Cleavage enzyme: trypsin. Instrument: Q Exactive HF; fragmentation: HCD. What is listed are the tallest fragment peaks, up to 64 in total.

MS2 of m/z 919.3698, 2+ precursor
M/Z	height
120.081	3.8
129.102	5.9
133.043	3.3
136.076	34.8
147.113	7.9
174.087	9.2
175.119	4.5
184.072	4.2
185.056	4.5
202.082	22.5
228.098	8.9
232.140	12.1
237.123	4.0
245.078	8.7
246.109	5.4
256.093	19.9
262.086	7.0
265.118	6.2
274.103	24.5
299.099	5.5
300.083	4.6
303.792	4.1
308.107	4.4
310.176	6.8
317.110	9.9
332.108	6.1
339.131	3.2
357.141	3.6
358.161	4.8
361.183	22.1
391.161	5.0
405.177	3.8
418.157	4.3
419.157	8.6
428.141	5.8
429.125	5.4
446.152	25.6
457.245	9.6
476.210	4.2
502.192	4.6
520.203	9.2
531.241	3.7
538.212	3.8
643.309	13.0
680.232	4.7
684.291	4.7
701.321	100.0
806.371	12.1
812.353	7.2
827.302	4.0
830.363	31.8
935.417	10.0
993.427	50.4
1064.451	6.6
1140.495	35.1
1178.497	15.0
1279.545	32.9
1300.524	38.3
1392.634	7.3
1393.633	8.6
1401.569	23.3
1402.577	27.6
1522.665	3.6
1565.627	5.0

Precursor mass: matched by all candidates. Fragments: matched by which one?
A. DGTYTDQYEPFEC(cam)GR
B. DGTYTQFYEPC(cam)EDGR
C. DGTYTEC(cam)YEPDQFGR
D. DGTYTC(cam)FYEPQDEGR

Selected: D, DGTYTC(cam)FYEPQDEGR. How many b and y ions does each candidate match? 6 for A, 7 for B, 7 for C and 12 for D.

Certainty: high
Matched peaks:
120.081 → imm. F
133.043 → imm. C(cam)
136.076 → imm. Y
175.119 → y1
232.140 → y2
237.123 → internal TY-CO
245.078 → internal DE
246.109 → a3
256.093 → b3-H2O
262.086 → internal TC(cam)
265.118 → internal TY
274.103 → b3
308.107 → internal C(cam)F
361.183 → y3
419.157 → b4-H2O
476.210 → y4
520.203 → b5-H2O
538.212 → b5
680.232 → b6-H2O
684.291 → y6-NH3
701.321 → y6
812.353 → y7-H2O
827.302 → b7-H2O
830.363 → y7
993.427 → y8
1140.495 → y9
1300.524 → y10
1401.569 → y11
1402.577 → y11 isotope
Another precursor seems to contribute: NSDEITNEEYGEFYK, charge 2, m/z 919.39; its peaks: y1 147.113, b2 202.082, y2 310.176, b3 317.110, b4 446.152, y3 457.245, y5 643.309, y6 806.371, y7 935.417, y8 1064.451, y9 1178.497, y10 1279.545, y11 1392.634